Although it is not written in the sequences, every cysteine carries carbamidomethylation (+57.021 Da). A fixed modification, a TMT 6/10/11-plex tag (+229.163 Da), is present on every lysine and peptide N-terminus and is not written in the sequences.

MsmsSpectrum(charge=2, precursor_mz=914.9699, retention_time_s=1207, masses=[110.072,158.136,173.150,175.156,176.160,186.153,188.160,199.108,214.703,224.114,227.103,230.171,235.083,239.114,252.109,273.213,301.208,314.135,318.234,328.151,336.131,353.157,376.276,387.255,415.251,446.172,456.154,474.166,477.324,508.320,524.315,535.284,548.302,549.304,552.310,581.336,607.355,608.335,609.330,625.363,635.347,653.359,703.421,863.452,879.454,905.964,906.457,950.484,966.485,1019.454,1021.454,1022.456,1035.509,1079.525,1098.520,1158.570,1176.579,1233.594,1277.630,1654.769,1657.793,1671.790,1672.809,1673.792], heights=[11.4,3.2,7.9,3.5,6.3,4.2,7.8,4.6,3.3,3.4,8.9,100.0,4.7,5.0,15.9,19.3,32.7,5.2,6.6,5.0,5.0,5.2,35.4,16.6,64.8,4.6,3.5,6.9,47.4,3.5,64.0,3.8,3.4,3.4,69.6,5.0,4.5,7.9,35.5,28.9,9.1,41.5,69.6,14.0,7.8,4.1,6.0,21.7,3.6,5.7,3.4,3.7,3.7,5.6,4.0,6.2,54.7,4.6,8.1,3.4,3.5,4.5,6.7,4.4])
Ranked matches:
- ANHTPESCPETK 99%
PTMs: only the fixed ones
Molecular formula: C71[13C]8H127N19[15N]2O26S
Error: +3.4 ppm
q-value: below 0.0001
Observed mass: 1827.925 Da
Ion assignments: 376.28 -> y(1), 477.32 -> y(2), 703.42 -> y(4), 863.45 -> y(5), 950.48 -> y(6), 1079.53 -> y(7), 1176.58 -> y(8), 1277.63 -> y(9), 301.21 -> b(1), 415.25 -> b(2), 552.31 -> b(3), 653.36 -> b(4), 879.45 -> b(6), 966.49 -> b(7), 1158.57 -> y(8)-18, 535.28 -> b(3)-17, 635.35 -> b(4)-18, 273.21 -> a(1), 387.26 -> a(2), 524.32 -> a(3), 625.36 -> a(4), 905.96 -> p-18^2, 906.46 -> p-17^2, 199.11 -> internal TP, 224.11 -> internal NH-28, 227.10 -> internal PE, 239.11 -> internal HT, 252.11 -> internal NH, 314.14 -> internal PES, 328.15 -> internal TPE, 353.16 -> internal NHT, 474.17 -> internal PESC, 110.07 -> imm H, 230.17 -> whole tag

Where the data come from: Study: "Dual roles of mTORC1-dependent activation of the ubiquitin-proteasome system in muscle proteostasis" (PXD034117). The sample is from Mus musculus. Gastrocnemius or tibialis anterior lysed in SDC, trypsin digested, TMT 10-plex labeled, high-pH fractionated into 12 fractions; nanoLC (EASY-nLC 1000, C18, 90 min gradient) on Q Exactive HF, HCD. Experimental condition: material: skeletal muscle. Digestion was done with trypsin. Acquired on Q Exactive HF.